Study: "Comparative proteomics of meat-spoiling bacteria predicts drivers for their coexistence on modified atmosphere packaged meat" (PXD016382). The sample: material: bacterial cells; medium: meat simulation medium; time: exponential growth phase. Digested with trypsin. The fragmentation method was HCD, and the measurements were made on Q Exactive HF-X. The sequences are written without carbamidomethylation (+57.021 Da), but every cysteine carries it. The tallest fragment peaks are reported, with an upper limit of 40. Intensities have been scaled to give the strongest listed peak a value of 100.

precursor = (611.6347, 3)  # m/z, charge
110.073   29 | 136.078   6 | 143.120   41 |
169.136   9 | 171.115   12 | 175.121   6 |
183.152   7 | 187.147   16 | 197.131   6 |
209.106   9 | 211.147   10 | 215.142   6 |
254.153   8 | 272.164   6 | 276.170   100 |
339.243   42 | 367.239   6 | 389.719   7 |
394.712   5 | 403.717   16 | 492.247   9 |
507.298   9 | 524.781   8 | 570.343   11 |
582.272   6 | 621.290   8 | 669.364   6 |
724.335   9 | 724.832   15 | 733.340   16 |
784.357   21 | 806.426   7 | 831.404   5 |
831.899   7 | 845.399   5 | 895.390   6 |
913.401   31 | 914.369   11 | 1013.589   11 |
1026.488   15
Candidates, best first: {"GITIN[Ammonia-loss]TSHIEYETDTR": "70%"}
Marked peaks: 110.073 [immonium H] | 136.078 [immonium Y] | 143.120 [a_2] | 171.115 [b_2] | 175.121 [y_1] | 187.147 [internal IT-CO] | 197.131 [internal IT-H2O] | 215.142 [internal IT] | 254.153 [b_3-H2O] | 272.164 [b_3] | 276.170 [y_2] | 367.239 [b_4-H2O] | 492.247 [y_4] | 582.272 [y_9^2] | 621.290 [y_5] | 724.832 [y_12^2] | 784.357 [y_6] | 831.899 [y_14^2] | 895.390 [y_7-H2O] | 913.401 [y_7] | 1026.488 [y_8]